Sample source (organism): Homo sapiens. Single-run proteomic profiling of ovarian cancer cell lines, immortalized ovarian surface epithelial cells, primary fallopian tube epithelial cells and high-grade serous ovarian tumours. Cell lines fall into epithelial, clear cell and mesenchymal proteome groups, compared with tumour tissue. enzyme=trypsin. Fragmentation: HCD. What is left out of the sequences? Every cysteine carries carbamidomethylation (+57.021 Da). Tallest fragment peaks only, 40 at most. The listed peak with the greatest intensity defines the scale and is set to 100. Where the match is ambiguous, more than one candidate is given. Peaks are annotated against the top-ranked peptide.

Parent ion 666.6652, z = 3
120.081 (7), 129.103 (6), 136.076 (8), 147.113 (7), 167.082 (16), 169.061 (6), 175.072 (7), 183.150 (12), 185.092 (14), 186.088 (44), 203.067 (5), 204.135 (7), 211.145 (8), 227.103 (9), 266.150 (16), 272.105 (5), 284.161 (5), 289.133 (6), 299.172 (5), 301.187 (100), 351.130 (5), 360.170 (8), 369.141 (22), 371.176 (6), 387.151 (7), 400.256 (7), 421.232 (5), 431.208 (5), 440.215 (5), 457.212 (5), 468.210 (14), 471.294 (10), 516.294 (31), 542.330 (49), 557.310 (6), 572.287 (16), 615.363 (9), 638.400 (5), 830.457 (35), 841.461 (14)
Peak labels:
ion	m/z
y4	516.294
y5	615.363
y7	841.461
y7++	421.232
b2	186.088
b3	299.172
b2-NH3	169.061
NPEV internal	440.215
PIMD internal	457.212
immonium F	120.081
Top candidate: ANIPIMDTGENPEVPFPR picked at isotope +1
Conf.: moderate, 65%
Runners-up: ANIPIMDTGEN(+0.98)PEVPFPR (very weak, 20%)
Source protein: V-type proton ATPase 116 kDa subunit a 1 (ATP6V0A1, Q93050)
Organism: Homo sapiens
Neutral mass: 1996.974 Da (M+1 peak)